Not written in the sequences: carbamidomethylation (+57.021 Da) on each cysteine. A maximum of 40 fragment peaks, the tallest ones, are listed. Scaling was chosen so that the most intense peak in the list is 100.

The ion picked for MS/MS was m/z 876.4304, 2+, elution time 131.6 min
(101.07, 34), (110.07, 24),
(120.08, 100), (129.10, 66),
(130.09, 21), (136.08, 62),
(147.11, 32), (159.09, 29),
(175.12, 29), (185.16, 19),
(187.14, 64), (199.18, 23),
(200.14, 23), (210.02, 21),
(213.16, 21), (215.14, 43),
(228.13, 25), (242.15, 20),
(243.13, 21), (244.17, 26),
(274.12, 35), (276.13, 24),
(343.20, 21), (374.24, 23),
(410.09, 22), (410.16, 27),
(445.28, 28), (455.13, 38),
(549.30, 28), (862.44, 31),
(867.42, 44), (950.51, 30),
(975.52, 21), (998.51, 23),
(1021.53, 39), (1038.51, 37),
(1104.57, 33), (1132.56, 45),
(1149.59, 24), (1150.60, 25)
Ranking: {"QCGSGLQAFMNIAGGIK": "very likely"}
Modifications: only the fixed ones
Chemical formula: C74H122N22O23S2
Share of listed intensity explained: 41%
Bonds covered: 6 of 16
Residues the ladder does not order: Q1-L6, F9-I12, G14-I16
Peaks accounted for:
147.11,y1+
374.24,y4+
445.28,y5+
950.51,y9+
1021.53,y10+
1149.59,y11+
129.10,y1-H2O+
130.09,y1-NH3+
1132.56,y11-NH3+
101.07,a1+
867.42,p-H2O++
228.13,int GGI
242.15,int IAG
120.08,immonium F

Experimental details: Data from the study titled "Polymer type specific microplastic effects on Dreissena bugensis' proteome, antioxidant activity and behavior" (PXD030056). Derived from Dreissena rostriformis bugensis. Conditions of this sample: material: digestive gland. Enzyme used for proteolysis: trypsin. Source instrument: Q Exactive HF-X.